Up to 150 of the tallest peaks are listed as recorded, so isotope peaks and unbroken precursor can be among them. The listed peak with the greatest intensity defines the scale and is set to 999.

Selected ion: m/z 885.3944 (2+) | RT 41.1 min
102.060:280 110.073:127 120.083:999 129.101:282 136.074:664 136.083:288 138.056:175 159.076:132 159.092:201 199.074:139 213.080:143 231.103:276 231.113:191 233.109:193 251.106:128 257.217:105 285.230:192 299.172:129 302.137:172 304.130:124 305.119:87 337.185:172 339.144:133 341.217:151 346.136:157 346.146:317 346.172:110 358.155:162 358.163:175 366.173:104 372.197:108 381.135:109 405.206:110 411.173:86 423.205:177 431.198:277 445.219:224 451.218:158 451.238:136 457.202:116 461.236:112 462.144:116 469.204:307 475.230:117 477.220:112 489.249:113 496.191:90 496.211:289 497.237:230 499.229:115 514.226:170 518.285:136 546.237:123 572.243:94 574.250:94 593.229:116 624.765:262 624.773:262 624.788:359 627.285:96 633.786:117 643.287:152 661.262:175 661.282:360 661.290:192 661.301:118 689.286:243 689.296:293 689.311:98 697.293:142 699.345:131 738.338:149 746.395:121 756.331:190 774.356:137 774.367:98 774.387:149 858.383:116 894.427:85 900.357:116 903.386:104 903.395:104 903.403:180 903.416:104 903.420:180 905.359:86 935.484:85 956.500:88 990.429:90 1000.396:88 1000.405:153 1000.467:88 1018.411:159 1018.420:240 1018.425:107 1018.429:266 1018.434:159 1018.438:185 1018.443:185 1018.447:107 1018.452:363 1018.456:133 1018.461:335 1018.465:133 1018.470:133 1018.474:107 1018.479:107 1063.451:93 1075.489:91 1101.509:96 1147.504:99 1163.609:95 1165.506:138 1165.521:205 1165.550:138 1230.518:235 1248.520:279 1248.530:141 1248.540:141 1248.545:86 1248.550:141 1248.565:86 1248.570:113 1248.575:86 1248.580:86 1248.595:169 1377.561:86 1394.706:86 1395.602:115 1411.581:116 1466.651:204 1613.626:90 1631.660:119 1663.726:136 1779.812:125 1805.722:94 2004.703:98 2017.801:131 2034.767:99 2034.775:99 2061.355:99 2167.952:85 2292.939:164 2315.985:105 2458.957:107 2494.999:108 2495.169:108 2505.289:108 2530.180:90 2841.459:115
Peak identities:
120.083,immonium F
661.282,b6
1466.651,b13
233.109,y2
756.331,b7-H2O
1018.438,b9
903.403,b8
1000.405,b9-H2O
643.287,b6-H2O
1248.540,b11-H2O
1165.506,b10
774.356,b7
546.237,b5
475.230,b4
457.202,b4-H2O
1395.602,b12
346.172,b3
1147.504,b10-H2O
990.429,a9
1377.561,b12-H2O
Best hit: FPTEADLEDFTEAAVD, probability 0.99
Modifications: none; Monoisotopic mass: 1768.7679 Da; Intensity explained: 16%; Bond coverage: 11 of 15; Protein: Amyloid beta precursor like protein 2 (APLP2, Q06481); Position in protein: 240-255; Species: Homo sapiens; Observed mass: 1768.774 Da; Residues whose order the peaks leave open: F1-T3, T11-E12, V15-D16

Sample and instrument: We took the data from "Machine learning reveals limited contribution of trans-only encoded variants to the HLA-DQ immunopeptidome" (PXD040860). Derived from Homo sapiens. Sample details: run type: fraction series; strain: IHW09004; material: HLA-homozygous B lymphoblastoid cells; medium: RPMI with 15% fetal bovine serum and sodium pyruvate; extract: HLA-DQ-bound peptides (SPVL3 antibody affinity eluate); fraction: RP-HPLC fraction 25. The analysis was done without digesting the sample with a protease. MS/MS acquired on TripleTOF 5600.